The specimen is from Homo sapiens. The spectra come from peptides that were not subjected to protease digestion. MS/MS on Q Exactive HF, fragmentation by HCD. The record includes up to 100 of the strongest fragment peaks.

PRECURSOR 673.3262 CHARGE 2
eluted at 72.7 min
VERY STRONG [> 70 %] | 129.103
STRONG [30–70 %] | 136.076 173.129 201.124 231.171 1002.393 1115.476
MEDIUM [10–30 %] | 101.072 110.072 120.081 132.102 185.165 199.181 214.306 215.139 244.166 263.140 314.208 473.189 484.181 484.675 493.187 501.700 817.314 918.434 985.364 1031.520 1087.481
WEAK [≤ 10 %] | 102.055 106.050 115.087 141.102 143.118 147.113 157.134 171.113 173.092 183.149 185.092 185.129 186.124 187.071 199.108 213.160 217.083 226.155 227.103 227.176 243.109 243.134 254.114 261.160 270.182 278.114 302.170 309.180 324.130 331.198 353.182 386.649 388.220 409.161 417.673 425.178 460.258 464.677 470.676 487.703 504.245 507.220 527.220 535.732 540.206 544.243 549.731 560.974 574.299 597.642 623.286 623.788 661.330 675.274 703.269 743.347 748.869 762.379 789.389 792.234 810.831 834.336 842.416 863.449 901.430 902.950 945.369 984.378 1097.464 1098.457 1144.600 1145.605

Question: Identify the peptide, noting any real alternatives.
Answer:
* GEHTDYNQGLVL (high)

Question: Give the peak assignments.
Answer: 101.07 -> Q immonium, 102.06 -> E immonium, 110.07 -> H immonium, 132.10 -> y1, 136.08 -> Y immonium, 187.07 -> b2, 213.16 -> y2-H2O, 231.17 -> y2, 270.18 -> internal-GLV, 324.13 -> b3, 409.16 -> b7²⁺, 425.18 -> b4, 464.68 -> b8-NH3²⁺, 473.19 -> b8²⁺, 493.19 -> b9-NH3²⁺, 501.70 -> b9²⁺, 540.21 -> b5, 549.73 -> b10-NH3²⁺, 675.27 -> a6, 703.27 -> b6, 817.31 -> b7, 945.37 -> b8, 984.38 -> b9-H2O, 985.36 -> b9-NH3, 1002.39 -> b9, 1087.48 -> a10, 1097.46 -> b10-H2O, 1098.46 -> b10-NH3, 1115.48 -> b10

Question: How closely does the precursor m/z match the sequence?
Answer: Theoretical m/z = 673.3228, thus error = +5.1 ppm.